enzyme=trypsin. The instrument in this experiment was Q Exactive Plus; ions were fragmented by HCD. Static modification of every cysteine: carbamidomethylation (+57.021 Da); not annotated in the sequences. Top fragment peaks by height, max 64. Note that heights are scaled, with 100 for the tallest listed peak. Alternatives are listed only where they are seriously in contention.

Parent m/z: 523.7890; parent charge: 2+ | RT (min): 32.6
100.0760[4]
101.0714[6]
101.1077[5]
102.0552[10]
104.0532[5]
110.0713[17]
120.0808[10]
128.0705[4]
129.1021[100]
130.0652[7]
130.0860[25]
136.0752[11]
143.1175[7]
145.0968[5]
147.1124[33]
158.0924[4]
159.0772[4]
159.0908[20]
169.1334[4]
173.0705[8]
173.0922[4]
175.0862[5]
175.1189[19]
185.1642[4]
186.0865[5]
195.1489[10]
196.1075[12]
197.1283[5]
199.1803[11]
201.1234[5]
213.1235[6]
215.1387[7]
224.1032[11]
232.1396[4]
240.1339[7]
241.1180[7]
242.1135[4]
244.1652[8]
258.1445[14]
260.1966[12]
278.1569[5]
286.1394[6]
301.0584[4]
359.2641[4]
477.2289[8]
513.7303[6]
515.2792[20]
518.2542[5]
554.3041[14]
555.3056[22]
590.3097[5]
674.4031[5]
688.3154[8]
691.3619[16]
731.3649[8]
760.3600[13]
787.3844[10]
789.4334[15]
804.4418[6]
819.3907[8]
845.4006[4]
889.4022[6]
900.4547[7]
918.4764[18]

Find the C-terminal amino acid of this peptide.
That is lysine (K).

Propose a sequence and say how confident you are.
{"KEDVSEVLK": "99%"}

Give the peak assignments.
101.1077 = a1; 102.0552 = Imm-E; 129.1021 = y1-H2O; 130.0860 = y1-NH3; 147.1124 = y1; 240.1339 = b2-H2O; 241.1180 = b2-NH3; 258.1445 = b2; 260.1966 = y2; 359.2641 = y3; 515.2792 = prec-NH3^2+; 674.4031 = y6; 688.3154 = b6; 787.3844 = b7; 789.4334 = y7; 918.4764 = y8